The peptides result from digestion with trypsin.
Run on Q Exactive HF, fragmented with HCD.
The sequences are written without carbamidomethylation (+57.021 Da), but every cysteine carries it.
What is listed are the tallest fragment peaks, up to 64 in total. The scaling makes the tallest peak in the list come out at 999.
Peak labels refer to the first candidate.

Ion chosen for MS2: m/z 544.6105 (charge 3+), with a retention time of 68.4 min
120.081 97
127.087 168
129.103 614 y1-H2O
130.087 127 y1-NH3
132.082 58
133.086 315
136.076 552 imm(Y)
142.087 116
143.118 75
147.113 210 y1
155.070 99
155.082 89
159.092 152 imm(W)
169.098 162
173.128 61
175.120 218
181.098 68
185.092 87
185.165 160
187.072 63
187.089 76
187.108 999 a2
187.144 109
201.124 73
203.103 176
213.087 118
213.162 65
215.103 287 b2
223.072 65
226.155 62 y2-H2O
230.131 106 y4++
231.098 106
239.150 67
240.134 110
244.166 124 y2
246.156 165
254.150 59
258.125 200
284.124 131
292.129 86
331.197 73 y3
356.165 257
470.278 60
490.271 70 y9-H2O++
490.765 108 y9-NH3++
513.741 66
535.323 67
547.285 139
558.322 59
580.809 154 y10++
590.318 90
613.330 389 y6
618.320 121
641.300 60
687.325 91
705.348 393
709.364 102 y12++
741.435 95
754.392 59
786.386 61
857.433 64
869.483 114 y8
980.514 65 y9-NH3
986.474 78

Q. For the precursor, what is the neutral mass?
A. 1630.810 Da; that is (m/z − 1.00728) times 3.

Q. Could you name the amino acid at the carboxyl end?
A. Lysine, written K.

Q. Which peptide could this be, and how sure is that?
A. DVAWYQQKPGQSPK
ID confidence: 99%

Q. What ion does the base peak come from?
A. m/z 187.108, ion a2, the first 2 residues (DV), charge 1+, minus CO.

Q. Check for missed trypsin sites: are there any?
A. None were missed.